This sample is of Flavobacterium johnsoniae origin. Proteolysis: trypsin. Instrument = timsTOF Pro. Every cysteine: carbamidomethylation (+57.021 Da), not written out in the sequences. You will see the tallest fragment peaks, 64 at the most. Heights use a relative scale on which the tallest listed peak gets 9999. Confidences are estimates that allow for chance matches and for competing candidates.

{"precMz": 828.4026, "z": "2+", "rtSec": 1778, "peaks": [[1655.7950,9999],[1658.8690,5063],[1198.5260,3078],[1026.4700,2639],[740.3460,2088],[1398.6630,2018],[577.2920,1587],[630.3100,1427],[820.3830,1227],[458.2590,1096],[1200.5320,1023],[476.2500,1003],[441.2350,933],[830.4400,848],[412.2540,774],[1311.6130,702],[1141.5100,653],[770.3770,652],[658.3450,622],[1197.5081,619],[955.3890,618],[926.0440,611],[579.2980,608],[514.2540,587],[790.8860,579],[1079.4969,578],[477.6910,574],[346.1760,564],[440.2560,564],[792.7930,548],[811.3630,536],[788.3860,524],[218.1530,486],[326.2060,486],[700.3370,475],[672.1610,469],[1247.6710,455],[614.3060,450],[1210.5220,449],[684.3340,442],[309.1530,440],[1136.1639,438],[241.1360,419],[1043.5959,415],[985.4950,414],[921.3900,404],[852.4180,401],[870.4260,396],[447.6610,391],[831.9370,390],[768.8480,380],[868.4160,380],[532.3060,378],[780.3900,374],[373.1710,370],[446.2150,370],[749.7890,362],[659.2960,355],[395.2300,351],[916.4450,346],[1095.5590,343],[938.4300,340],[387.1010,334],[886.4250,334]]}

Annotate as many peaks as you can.
ion	m/z
y2 +AK	218.1530
y5 +NGS	476.2500
y6 +T	577.2920
y7 +Y	740.3460
y8 +Q	868.4160
y10 +AS	1026.4700
y11 +D	1141.5100
y12 +G	1198.5260
y13 +L	1311.6130
y14 +S	1398.6630
b5	458.2590
b7 +GD	630.3100
b9 +AS	788.3860
b10 +Q	916.4450
b11 +Y	1079.4969
y9-NH3	938.4300
b5-H2O	440.2560
b9-H2O	770.3770
precursor	1655.7950
internal SLGD	373.1710

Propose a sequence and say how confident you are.
- SGLSLGDASQYTNGSAK - 0.99